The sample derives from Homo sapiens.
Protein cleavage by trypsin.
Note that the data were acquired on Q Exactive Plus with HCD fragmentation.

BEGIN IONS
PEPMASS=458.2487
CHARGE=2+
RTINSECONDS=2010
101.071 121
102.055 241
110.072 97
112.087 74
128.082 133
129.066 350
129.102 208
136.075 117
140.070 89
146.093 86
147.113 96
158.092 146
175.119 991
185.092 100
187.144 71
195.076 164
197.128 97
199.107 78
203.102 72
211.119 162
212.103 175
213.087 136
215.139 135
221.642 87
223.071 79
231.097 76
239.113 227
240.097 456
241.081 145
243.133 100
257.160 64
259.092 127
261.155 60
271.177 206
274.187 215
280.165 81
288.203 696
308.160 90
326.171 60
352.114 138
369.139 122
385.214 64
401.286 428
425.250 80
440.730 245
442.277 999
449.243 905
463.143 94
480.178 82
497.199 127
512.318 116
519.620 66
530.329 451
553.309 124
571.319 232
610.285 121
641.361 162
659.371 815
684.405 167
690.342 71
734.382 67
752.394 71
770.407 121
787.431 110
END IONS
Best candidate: QQEEILR (confident)
Chemical formula: C38H66N12O14; Error: +0.8 ppm; Bonds covered: 6 of 6; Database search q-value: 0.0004; Neutral mass: 914.483 Da; Order not fixed by the main ion series: none
Ions assigned:
101.07 a_1
102.06 immonium E
112.09 immonium R-NH3
158.09 y_1-NH3
175.12 y_1
215.14 int EI-CO
231.10 int EE-CO
239.11 b_2-H2O
240.10 b_2-NH3
241.08 int EE-H2O
243.13 int EI
259.09 int EE
271.18 y_2-NH3
288.20 y_2
369.14 b_3-NH3
385.21 y_6-H2O++
401.29 y_3
449.24 prec-H2O++
497.20 b_4-H2O
512.32 y_4-H2O
530.33 y_4
610.29 b_5-H2O
641.36 y_5-H2O
659.37 y_5
770.41 y_6-NH3
787.43 y_6